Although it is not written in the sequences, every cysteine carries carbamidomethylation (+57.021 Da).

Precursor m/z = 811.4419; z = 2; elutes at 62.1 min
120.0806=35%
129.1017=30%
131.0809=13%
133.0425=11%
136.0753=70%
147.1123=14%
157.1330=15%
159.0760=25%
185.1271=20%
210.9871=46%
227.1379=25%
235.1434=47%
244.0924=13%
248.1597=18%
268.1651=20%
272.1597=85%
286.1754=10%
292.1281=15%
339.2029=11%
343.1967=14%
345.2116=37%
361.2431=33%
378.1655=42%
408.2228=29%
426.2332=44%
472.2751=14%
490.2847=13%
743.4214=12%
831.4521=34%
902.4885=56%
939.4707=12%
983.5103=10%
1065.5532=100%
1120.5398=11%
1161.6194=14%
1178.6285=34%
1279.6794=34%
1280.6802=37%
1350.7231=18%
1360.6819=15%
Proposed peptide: SALATLYANNLELTK (99%)
Molecular formula: C72H120N18O24
Calculated monoisotopic mass: 1620.8723 Da
Bond coverage: 11 of 14
Source protein: N-acetylgalactosamine kinase-like (LOC116295842, A0A6P8HWA6)
Termini: one end was not made by the enzyme
Residues whose order the peaks leave open: S1-A2, N9-L11
Assigned peaks: 147.1123 = y1, 248.1597 = y2, 361.2431 = y3, 490.2847 = y4, 831.4521 = y7, 902.4885 = y8, 1065.5532 = y9, 1178.6285 = y10, 1279.6794 = y11, 1350.7231 = y12, 159.0760 = b2, 272.1597 = b3, 343.1967 = b4, 129.1017 = y1-H2O, 472.2751 = y4-H2O, 1161.6194 = y10-NH3, 426.2332 = b5-H2O, 131.0809 = a2, 157.1330 = int AL-CO, 185.1271 = int AL, 268.1651 = int LAT-H2O, 286.1754 = int LAT, 136.0753 = imm Y, 1280.6802 = y11 isotope

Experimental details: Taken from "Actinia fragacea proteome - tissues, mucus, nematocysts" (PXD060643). The sample was taken from Actinia fragacea. The sample: material: nematocysts; extract: SDT buffer protein extract, trypsin digest. The protease used was trypsin. MS used: Q Exactive HF.